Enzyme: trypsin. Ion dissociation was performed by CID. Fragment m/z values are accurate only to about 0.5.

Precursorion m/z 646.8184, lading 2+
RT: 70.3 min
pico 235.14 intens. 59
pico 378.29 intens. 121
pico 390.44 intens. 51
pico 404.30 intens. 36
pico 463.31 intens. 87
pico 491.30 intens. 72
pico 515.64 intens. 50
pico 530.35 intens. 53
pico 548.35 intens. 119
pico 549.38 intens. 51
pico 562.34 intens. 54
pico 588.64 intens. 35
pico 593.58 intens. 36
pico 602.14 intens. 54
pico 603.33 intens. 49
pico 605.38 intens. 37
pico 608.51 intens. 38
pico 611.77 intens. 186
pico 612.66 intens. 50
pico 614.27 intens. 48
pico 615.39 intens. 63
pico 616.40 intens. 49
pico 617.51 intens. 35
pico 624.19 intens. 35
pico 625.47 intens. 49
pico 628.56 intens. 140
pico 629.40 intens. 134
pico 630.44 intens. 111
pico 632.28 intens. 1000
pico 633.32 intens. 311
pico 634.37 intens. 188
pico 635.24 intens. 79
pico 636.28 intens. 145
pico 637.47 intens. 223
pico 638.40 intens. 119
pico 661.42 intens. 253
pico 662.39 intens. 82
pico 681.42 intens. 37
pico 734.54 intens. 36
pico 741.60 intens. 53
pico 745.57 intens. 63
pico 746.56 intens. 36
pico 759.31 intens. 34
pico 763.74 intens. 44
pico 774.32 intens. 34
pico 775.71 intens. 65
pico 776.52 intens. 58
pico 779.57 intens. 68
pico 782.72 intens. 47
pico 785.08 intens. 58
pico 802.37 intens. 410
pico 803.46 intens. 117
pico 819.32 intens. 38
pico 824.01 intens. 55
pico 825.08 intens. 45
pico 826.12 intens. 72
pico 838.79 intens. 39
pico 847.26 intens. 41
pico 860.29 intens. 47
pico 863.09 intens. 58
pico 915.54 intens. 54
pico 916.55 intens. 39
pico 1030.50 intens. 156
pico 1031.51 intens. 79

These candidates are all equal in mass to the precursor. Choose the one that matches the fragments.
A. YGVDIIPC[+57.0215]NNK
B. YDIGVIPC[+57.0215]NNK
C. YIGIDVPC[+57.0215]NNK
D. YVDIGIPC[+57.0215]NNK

Option: D; peptide: YVDIGIPC[+57.0215]NNK. Matched fragment ions of the b and y series: 4 for A, 4 for B, 3 for C and 10 for D.

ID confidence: 0.99
Ion assignments: 235.14 (a2) | 378.29 (b3) | 463.31 (a4) | 491.30 (b4) | 530.35 (b5-H2O) | 548.35 (b5) | 549.38 (b5 iso1) | 615.39 (y5-NH3) | 632.28 (y5) | 633.32 (y5 iso1) | 661.42 (b6) | 662.39 (b6 iso1) | 745.57 (y6) | 746.56 (y6 iso1) | 802.37 (y7) | 803.46 (y7 iso1) | 915.54 (y8) | 916.55 (y8 iso1) | 1030.50 (y9) | 1031.51 (y9 iso1)